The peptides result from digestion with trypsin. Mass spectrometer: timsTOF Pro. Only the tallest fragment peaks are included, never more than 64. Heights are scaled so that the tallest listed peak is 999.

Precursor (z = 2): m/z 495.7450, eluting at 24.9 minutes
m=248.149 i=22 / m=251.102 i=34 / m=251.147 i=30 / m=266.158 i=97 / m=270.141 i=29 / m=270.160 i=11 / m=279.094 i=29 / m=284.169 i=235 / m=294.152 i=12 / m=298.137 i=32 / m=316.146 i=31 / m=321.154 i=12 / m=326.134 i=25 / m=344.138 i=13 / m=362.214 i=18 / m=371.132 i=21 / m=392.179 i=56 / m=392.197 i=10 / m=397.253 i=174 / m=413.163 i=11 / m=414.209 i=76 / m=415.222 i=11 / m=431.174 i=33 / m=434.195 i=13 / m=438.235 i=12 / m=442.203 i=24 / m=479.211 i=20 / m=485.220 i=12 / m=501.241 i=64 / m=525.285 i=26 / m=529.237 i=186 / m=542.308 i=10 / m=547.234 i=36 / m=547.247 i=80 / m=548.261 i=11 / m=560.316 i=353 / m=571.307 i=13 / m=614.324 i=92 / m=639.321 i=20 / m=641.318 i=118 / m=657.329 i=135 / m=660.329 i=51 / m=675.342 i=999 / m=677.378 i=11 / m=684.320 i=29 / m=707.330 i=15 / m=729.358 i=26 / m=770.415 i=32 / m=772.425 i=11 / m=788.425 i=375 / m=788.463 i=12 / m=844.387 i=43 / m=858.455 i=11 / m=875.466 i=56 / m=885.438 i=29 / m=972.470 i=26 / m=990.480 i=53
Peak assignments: 284.17: y2, 397.25: y3, 560.32: y4, 675.34: y5, 788.43: y6, 875.47: y7, 438.24: y7++, 316.15: b3, 431.17: b4, 707.33: b6, 844.39: b7, 266.16: y2-H2O, 542.31: y4-H2O, 657.33: y5-H2O, 770.42: y6-H2O, 298.14: b3-H2O, 413.16: b4-H2O, 990.48: prec, 251.10: DY-CO internal, 251.15: LH internal, 279.09: DY internal, 392.18: LDY internal, 414.21: YLH internal, 479.21: SLDY internal, 529.24: DYLH internal
Best hit: DSLDYLHK
How sure: almost certain
Mods: none
Error: -6.4 ppm
Explained intensity: 78%
Cleavages seen: 7 of 7
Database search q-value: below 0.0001
Order not shown by the fragments: none